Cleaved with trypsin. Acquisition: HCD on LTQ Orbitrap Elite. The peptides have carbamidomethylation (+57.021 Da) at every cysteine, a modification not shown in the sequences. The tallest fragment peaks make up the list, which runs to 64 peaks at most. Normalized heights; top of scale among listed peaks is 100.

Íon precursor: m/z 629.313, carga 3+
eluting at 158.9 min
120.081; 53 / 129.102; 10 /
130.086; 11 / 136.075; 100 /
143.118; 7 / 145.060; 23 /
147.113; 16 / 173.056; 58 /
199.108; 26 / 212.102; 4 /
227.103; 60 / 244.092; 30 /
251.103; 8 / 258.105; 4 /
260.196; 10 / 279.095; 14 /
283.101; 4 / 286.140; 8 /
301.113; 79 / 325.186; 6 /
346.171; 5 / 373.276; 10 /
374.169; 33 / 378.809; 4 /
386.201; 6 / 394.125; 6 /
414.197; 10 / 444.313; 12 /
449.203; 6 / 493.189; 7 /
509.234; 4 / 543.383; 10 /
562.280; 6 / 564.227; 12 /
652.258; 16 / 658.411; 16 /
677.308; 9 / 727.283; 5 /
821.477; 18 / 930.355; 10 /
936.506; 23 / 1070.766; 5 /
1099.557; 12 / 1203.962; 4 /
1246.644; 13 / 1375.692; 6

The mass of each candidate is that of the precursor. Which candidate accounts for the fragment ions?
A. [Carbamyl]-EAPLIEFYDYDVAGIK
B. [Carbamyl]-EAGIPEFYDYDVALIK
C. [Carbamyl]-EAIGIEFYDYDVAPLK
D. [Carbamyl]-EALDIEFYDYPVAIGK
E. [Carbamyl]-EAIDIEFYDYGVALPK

Option: B; peptide: [Carbamyl]-EAGIPEFYDYDVALIK. Ion types: b and y; matched: 4 for A, 15 for B, 5 for C, 3 for D and 3 for E.

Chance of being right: 90%
Fragment ions:
- y1 +K, 147.11
- y2 +I, 260.20
- y3 +L, 373.28
- y4 +A, 444.31
- y5 +V, 543.38
- y6 +D, 658.41
- y7 +Y, 821.48
- y8 +D, 936.51
- y9 +Y, 1099.56
- y10 +F, 1246.64
- y11 +E, 1375.69
- b1 +[Carbamyl]-E, 173.06
- b2 +A, 244.09
- b3 +G, 301.11
- b4 +I, 414.20
- y1-H2O, 129.10
- y1-NH3, 130.09
- b3-H2O, 283.10
- a1, 145.06
- a4, 386.20
- int PE-CO, 199.11
- int PE, 227.10
- int YD-CO, 251.10
- int YD, 279.10
- int DVA, 286.14
- int PEF, 374.17
- int DYD, 394.13
- int YDVA, 449.20
- int DYDV, 493.19
- int PEFYD, 652.26
- imm(F), 120.08
- imm(Y), 136.08